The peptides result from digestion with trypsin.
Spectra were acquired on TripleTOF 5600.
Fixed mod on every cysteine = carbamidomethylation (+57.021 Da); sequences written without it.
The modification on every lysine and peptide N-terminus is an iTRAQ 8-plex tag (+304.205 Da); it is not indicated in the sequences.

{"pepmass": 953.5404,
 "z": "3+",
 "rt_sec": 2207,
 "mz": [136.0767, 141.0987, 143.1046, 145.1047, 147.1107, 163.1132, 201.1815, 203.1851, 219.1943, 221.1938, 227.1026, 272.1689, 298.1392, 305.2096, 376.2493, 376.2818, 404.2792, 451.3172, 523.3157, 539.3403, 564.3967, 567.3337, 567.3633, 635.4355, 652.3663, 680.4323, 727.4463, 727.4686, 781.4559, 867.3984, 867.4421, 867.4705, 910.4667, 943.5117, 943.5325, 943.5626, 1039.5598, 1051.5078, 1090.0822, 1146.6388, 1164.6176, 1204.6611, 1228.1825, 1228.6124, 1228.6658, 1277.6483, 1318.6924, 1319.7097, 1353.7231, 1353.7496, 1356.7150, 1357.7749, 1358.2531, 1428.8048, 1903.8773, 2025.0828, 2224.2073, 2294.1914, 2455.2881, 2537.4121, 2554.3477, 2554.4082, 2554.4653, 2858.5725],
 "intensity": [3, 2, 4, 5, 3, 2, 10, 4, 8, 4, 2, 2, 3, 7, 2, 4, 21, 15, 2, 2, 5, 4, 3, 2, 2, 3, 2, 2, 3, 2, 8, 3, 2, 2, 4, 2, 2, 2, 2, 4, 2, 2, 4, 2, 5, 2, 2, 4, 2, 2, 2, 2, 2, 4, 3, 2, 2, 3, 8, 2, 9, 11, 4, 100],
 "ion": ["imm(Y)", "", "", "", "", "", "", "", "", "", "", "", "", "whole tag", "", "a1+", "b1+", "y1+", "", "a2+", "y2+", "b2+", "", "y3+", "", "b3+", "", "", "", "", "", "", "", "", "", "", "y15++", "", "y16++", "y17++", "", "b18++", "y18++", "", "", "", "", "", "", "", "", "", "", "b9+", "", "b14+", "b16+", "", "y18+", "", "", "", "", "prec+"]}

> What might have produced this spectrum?
VYLTYLNTRPPSWEQAAIK, probability 99%

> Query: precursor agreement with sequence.
Theoretical m/z 953.5390; mass error +1.5 ppm.